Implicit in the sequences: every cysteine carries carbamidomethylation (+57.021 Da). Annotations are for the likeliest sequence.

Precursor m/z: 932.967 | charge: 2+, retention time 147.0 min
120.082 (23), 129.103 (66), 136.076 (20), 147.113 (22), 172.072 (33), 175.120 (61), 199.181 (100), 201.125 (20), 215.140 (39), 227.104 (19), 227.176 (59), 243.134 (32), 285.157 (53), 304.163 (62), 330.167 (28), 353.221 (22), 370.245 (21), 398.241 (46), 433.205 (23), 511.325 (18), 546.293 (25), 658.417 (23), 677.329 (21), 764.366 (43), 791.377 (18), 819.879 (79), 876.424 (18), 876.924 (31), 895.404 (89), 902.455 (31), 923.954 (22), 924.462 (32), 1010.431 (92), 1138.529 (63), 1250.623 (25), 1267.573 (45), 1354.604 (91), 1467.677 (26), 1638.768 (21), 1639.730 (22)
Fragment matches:
  172.072 internal GN
  175.120 y1
  199.181 a2
  201.125 internal LS
  215.140 internal LE-CO
  227.176 b2
  243.134 internal LE
  285.157 internal IGN
  304.163 y2
  330.167 internal LSE
  370.245 a4
  398.241 b4
  433.205 y3
  511.325 b5
  546.293 y4
  677.329 y5
  764.366 y6
  791.377 y13++
  819.879 y14++
  876.424 y15++
  876.924 y15++ M+1
  895.404 y7
  923.954 prec-H2O++
  924.462 prec-NH3++
  1010.431 y8
  1138.529 y9
  1267.573 y10
  1354.604 y11
  1467.677 y12
  1638.768 y14
Likeliest peptide: LIGNLSEKDMSMLEER
Confidence: 99%
Calculated monoisotopic mass: 1863.9070 Da | Intensity explained: 83% | Species: Homo sapiens | Measured neutral mass: 1863.919 Da | Residues whose order the peaks leave open: none

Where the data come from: Sample from Homo sapiens. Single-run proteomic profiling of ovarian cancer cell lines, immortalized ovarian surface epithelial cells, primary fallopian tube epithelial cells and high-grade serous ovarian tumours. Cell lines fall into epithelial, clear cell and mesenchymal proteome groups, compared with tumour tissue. Sample conditions: material: cell line; strain: IOSE397. The sample was digested using trypsin. The peptide ions were fragmented by HCD.